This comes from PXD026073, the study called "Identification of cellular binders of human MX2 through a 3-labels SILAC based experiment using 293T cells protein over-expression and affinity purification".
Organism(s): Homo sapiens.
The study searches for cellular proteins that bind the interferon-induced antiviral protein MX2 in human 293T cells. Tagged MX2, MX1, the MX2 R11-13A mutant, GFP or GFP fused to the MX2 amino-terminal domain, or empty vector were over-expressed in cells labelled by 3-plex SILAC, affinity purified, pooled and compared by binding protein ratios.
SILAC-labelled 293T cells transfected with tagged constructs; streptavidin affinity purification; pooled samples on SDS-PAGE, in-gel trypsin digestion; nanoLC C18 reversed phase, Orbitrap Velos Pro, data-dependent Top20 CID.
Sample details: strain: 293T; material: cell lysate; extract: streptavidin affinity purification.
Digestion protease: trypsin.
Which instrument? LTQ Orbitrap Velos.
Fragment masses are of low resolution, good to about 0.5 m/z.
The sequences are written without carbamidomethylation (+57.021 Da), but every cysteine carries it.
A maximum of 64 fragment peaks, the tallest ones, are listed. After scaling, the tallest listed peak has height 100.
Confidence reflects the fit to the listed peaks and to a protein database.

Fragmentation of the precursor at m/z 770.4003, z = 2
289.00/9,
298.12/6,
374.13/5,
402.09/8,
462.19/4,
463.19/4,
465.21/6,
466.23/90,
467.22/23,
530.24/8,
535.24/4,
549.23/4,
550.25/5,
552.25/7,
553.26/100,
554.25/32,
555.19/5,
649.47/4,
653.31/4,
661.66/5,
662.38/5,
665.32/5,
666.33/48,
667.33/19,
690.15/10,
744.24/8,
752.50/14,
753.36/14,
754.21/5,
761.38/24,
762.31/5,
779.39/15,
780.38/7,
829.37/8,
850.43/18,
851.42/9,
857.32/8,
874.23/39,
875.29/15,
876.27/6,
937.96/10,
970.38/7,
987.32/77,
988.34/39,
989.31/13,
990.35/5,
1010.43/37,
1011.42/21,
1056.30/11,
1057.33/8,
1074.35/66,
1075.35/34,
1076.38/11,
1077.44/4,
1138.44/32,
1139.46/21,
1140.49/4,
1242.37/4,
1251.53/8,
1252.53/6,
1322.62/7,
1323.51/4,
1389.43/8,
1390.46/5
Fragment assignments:
298.12: y2 +FK(+4)
466.23: y4 +PA
553.26: y5 +S
666.33: y6 +L
779.39: y7 +I
850.43: y8 +A
1010.43: y9 +C
1138.44: y10 +Q
1251.53: y11 +L
1322.62: y12 +A
289.00: b3 +GCA
402.09: b4 +L
530.24: b5 +Q
690.15: b6 +C
874.23: b8 +AI
987.32: b9 +L
1074.35: b10 +S
1242.37: b12 +PA
1389.43: b13 +F
535.24: y5-H2O
744.24: b7-NH3
857.32: b8-NH3
970.38: b9-NH3
1056.30: b10-H2O
374.13: a4
467.22: y4 M+1
554.25: y5 M+1
667.33: y6 M+1
780.38: y7 M+1
851.42: y8 M+1
875.29: b8 M+1
988.34: b9 M+1
1011.42: y9 M+1
1075.35: b10 M+1
1139.46: y10 M+1
1252.53: y11 M+1
1323.51: y12 M+1
1390.46: b13 M+1
First choice: GCALQCAILSPAFK(+4)
Estimated confidence: 0.99
Next best: -
Elemental formula: C67H106[2H]4N18O19S2 | Cleavages seen: 11 of 13 | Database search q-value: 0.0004 | Observed mass: 1538.786 Da | Residues whose order the peaks leave open: G1-C2, P11-A12